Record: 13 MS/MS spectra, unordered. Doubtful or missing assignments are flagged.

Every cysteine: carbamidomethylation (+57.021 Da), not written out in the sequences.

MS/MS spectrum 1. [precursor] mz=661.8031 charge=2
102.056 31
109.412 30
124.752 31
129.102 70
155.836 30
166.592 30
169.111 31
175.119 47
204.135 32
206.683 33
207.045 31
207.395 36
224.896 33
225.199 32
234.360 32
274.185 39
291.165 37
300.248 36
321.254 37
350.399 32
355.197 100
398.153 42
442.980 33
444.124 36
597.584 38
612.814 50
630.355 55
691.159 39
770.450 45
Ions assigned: none made
Candidate: unidentified
Observed mass: 1321.592 Da

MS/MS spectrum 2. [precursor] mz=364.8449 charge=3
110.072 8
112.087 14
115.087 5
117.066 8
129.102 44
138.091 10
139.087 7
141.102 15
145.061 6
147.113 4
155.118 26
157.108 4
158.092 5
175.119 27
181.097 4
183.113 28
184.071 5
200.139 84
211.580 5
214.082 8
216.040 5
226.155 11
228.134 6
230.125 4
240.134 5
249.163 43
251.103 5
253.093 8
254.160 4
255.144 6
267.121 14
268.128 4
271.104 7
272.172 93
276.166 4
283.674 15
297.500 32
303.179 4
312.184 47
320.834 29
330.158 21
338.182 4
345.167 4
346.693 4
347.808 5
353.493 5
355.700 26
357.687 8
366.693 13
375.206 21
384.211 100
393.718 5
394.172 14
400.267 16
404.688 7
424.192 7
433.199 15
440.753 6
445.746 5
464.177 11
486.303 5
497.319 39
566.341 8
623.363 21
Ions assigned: none made
Candidate: unknown
Observed mass: 1091.513 Da

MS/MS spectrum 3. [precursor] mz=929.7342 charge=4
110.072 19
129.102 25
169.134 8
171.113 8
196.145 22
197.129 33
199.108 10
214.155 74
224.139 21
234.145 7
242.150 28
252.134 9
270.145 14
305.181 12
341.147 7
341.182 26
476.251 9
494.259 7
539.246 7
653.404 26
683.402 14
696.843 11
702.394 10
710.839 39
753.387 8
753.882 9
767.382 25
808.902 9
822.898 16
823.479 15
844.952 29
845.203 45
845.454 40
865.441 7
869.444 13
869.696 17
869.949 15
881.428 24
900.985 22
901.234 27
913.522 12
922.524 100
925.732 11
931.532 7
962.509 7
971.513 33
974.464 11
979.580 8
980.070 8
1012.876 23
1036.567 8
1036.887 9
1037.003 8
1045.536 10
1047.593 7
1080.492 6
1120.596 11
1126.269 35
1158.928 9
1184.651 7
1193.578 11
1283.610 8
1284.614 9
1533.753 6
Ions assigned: none made
Candidate: not identified
Observed mass: 3714.908 Da

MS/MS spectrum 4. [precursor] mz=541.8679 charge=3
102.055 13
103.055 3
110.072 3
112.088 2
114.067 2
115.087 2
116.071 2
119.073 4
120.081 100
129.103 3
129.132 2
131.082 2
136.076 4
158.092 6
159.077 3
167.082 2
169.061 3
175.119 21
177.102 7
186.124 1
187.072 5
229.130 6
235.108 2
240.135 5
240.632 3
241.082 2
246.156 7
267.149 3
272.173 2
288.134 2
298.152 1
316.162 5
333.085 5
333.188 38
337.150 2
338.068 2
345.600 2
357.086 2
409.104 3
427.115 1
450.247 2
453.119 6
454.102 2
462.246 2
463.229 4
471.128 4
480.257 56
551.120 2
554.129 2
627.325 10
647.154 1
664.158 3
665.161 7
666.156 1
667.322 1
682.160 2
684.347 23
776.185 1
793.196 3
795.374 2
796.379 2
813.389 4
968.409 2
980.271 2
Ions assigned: none made
Candidate: no reliable match
Observed mass: 1622.582 Da

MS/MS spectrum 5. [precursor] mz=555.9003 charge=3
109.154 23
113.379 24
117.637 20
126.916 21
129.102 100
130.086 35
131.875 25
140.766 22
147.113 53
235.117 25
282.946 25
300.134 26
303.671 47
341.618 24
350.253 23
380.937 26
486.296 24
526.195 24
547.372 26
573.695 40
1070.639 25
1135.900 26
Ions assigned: none made
Candidate: none found
Observed mass: 1664.679 Da

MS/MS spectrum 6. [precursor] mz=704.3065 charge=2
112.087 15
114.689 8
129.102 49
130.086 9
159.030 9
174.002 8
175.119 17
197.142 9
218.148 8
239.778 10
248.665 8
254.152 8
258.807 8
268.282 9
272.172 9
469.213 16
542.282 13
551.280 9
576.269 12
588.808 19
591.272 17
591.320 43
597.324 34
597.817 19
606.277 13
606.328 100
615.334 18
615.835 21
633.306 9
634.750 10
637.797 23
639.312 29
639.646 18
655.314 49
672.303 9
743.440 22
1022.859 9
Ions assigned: none made
Candidate: none found
Observed mass: 1406.598 Da

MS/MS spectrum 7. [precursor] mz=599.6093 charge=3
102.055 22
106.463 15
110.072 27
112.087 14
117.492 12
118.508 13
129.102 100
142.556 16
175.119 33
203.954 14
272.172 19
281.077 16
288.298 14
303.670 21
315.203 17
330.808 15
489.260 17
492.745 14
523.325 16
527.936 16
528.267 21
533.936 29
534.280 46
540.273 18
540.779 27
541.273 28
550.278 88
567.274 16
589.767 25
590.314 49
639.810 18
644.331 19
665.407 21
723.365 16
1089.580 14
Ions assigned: none made
Candidate: no reliable match
Observed mass: 1795.806 Da

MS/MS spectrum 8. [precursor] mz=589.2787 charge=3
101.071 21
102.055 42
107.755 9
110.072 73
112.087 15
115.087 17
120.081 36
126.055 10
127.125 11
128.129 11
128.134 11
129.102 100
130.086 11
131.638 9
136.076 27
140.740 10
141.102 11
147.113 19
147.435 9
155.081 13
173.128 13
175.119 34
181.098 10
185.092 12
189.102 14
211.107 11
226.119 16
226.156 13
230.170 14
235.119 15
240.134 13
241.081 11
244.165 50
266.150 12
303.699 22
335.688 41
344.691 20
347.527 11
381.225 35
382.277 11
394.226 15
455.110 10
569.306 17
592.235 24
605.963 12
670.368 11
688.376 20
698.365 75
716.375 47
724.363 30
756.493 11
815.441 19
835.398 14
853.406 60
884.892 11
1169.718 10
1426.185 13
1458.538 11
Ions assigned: a1 (102.055), immonium H (110.072), immonium R-NH3 (112.087), immonium F (120.081), y1-H2O (129.102), y1-NH3 (130.086), y1 (147.113), y2-H2O (226.156), y2 (244.165), y3 (381.225), b5-H3PO4 (569.306), b6-H3PO4 (716.375), y6 (724.363), b7-H3PO4 (815.441), y7-H2O (835.398), y7 (853.406)
Candidate: ETRIS[+79.9663]FVEEDVHPK
Estimated probability: 75%
Other possibilities: ET[+79.9663]RISFVEEDVHPK [20%]
Same sequence; the site is what is uncertain.
Observed mass: 1764.814 Da

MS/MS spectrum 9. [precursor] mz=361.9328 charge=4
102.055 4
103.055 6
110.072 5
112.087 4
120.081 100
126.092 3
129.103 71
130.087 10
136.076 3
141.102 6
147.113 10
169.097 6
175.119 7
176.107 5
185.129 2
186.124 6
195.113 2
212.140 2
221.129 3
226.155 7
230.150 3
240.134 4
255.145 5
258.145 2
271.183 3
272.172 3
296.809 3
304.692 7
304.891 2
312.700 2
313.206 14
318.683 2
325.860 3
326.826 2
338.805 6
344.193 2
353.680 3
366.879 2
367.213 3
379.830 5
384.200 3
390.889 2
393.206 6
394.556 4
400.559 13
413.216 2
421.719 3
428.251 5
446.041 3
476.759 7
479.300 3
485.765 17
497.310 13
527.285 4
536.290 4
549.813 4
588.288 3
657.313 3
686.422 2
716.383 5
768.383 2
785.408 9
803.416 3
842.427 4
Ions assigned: immonium E (102.055), immonium H (110.072), immonium R-NH3 (112.087), immonium F (120.081), y1-H2O (129.103), y1-NH3 (130.087), y1 (147.113), a2 (221.129), y2-H2O (258.145), y6-H3PO4^2 (393.206), y3 (413.216), y8-H3PO4^2 (485.765), b9-H3PO4^2 (536.290), y9-H3PO4^2 (549.813), y5 (716.383), y6-H3PO4 (785.408)
Candidate: FTKGKS[+79.9663]FRHEK
Estimated probability: 98%
Explained intensity: 56% | Observed mass: 1443.702 Da

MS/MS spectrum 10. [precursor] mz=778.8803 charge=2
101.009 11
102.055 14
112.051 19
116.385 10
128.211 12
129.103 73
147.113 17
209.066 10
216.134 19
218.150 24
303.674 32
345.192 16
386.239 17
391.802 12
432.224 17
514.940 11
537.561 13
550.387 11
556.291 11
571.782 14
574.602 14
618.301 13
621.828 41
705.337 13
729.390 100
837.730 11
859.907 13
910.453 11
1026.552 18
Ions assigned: none made
Candidate: unassigned
Observed mass: 1555.746 Da

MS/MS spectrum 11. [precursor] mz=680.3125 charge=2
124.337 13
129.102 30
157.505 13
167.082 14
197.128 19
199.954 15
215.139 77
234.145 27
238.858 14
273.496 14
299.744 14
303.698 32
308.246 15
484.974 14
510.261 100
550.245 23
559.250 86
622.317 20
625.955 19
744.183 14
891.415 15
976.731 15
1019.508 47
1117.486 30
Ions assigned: none made
Candidate: unidentified
Observed mass: 1358.610 Da

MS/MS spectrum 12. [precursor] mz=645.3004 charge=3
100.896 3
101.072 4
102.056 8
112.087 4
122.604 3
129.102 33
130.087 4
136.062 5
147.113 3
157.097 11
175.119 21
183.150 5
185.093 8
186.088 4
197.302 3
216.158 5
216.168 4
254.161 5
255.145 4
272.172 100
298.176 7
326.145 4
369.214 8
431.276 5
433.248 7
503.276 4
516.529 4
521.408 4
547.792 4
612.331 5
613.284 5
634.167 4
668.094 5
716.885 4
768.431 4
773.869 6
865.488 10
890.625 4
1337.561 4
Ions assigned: none made
Candidate: no reliable match
Observed mass: 1932.879 Da

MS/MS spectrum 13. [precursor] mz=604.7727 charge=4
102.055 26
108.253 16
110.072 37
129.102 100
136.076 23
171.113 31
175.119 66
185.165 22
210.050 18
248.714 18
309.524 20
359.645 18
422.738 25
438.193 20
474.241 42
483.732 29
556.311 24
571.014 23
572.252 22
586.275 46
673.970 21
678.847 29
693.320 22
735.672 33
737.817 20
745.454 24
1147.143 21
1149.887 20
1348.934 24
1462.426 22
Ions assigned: none made
Candidate: unassigned
Observed mass: 2415.062 Da

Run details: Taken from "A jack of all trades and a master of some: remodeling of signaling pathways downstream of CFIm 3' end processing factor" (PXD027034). Biological source: Homo sapiens. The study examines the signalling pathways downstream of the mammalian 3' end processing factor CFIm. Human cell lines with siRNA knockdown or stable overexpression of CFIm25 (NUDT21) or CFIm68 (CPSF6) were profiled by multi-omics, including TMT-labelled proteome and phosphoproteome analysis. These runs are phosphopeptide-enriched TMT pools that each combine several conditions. Run on Q Exactive HF.